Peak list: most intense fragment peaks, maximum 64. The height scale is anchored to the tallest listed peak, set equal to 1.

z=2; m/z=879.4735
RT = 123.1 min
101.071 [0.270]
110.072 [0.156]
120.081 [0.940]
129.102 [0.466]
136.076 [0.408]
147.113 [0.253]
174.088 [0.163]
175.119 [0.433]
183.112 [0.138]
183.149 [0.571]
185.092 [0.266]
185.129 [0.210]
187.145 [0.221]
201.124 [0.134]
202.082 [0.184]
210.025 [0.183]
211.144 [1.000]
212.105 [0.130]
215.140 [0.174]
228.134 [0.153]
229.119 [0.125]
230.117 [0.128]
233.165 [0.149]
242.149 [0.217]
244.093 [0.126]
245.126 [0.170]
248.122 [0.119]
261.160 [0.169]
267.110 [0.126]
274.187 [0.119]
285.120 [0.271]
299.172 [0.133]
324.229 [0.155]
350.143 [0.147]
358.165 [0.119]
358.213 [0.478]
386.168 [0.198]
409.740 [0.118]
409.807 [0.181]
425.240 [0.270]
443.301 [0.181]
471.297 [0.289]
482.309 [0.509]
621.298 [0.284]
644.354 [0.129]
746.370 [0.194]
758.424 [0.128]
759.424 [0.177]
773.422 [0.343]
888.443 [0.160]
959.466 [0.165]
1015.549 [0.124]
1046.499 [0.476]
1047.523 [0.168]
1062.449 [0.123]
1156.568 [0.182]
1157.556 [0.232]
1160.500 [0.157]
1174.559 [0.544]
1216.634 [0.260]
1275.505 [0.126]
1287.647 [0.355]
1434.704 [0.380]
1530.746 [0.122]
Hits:
- LPIFIQSADLEVQER	99%
Formula: C79H128N20O25
Observed mass: 1756.932 Da
Peaks accounted for:
101.071 [0.270] immonium Q
110.072 [0.156] n/a
120.081 [0.940] immonium F
129.102 [0.466] n/a
136.076 [0.408] n/a
147.113 [0.253] n/a
174.088 [0.163] n/a
175.119 [0.433] y1
183.112 [0.138] n/a
183.149 [0.571] a2
185.092 [0.266] n/a
185.129 [0.210] n/a
187.145 [0.221] n/a
201.124 [0.134] n/a
202.082 [0.184] n/a
210.025 [0.183] n/a
211.144 [1.000] b2
212.105 [0.130] n/a
215.140 [0.174] n/a
228.134 [0.153] n/a
229.119 [0.125] n/a
230.117 [0.128] n/a
233.165 [0.149] n/a
242.149 [0.217] n/a
244.093 [0.126] n/a
245.126 [0.170] n/a
248.122 [0.119] n/a
261.160 [0.169] n/a
267.110 [0.126] n/a
274.187 [0.119] n/a
285.120 [0.271] n/a
299.172 [0.133] n/a
324.229 [0.155] b3
350.143 [0.147] n/a
358.165 [0.119] n/a
358.213 [0.478] internal PIF
386.168 [0.198] n/a
409.740 [0.118] n/a
409.807 [0.181] n/a
425.240 [0.270] n/a
443.301 [0.181] a4
471.297 [0.289] b4
482.309 [0.509] n/a
621.298 [0.284] n/a
644.354 [0.129] n/a
746.370 [0.194] n/a
758.424 [0.128] n/a
759.424 [0.177] n/a
773.422 [0.343] y6
888.443 [0.160] y7
959.466 [0.165] y8
1015.549 [0.124] n/a
1046.499 [0.476] y9
1047.523 [0.168] n/a
1062.449 [0.123] n/a
1156.568 [0.182] y10-H2O
1157.556 [0.232] y10-NH3
1160.500 [0.157] n/a
1174.559 [0.544] y10
1216.634 [0.260] n/a
1275.505 [0.126] n/a
1287.647 [0.355] y11
1434.704 [0.380] y12
1530.746 [0.122] n/a

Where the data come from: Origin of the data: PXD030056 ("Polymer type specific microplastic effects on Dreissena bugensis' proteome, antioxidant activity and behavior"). Biological source: Dreissena rostriformis bugensis. Conditions of this sample: material: digestive gland. Cleavage enzyme: trypsin. What were the spectra measured on? Q Exactive HF-X.